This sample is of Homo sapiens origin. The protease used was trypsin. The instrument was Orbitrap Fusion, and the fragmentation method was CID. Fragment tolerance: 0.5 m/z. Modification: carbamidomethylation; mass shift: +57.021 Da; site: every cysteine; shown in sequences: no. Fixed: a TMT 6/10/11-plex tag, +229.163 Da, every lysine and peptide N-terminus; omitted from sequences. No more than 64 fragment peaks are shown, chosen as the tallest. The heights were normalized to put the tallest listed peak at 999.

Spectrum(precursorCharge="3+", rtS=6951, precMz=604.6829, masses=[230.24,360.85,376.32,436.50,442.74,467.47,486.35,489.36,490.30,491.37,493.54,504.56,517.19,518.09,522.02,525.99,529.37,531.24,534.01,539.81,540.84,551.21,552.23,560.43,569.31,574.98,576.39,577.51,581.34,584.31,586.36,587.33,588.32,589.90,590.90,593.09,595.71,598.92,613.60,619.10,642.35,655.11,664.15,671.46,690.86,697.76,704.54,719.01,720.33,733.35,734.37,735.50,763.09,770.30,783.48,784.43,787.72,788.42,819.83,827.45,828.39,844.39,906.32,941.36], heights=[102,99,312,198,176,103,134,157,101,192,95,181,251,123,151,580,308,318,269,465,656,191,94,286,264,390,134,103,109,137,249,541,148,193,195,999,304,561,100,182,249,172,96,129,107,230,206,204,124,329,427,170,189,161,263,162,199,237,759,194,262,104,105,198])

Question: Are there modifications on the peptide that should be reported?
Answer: The answer is no.

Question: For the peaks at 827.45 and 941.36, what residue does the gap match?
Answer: A gap of 113.91 fits asparagine (N), residue mass 114.04.

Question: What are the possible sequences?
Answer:
* LGELQGNHFTVVLR: almost certain

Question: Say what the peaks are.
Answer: 436.50 is y7 2+ | 486.35 is y4 | 493.54 is y8 2+ | 522.02 is y9 2+ | 529.37 is b3 | 539.81 is b8 2+ | 569.31 is y5-H2O | 587.33 is y5 | 588.32 is y5 M+1 | 598.92 is parent-H2O 3+ | 613.60 is b9 2+ | 642.35 is b4 or y11 2+ | 664.15 is b10 2+ | 734.37 is y6 | 763.09 is b12 2+ | 770.30 is b5 | 819.83 is b13 2+ | 827.45 is b6 | 941.36 is b7

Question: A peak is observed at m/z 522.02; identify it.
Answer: The ion y9 2+ accounts for m/z 522.02: the last 9 residues (GNHFTVVLR), charge 2+.

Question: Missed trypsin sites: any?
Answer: Count: 0.

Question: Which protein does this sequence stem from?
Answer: Pseudouridylate synthase 7 homolog (PUS7, Q96PZ0), residues 337 to 350.

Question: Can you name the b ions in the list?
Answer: b3, b5, b6, b7, b8, b9, b10, b12 and b13.